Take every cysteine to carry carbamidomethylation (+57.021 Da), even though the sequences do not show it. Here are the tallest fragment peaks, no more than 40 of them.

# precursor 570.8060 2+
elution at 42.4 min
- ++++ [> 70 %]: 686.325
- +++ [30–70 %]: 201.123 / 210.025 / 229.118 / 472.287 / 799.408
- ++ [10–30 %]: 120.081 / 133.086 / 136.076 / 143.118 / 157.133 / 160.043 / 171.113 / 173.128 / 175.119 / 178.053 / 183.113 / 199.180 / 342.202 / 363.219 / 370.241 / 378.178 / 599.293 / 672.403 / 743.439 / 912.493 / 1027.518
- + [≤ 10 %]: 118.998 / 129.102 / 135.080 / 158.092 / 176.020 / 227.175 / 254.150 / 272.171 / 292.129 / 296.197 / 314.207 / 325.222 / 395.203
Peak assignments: 686.325 y6; 229.118 b2; 799.408 y7; 201.123 a2; 599.293 y5; 1027.518 y9; 912.493 y8; 342.202 b3; 120.081 F immonium; 199.180 internal IL-CO; 175.119 y1; 136.076 Y immonium; 378.178 y3-NH3; 227.175 internal IL; 314.207 a3; 292.129 internal SGF; 158.092 y1-NH3; 395.203 y3
Leading candidate: IDILSGFYGR - very high, 99%
Mods: none
Precursor mass error: -0.1 ppm
Cleavages seen: 7 of 9
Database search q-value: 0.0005
Order not fixed by the main ion series: G6-F7, Y8-G9

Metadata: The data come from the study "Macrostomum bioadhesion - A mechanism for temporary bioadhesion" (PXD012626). Sample species: Macrostomum lignano. Recorded for this sample: strain: DV1; material: adhesive footprints. Protease for the digest: trypsin. Measured on Q Exactive (HCD).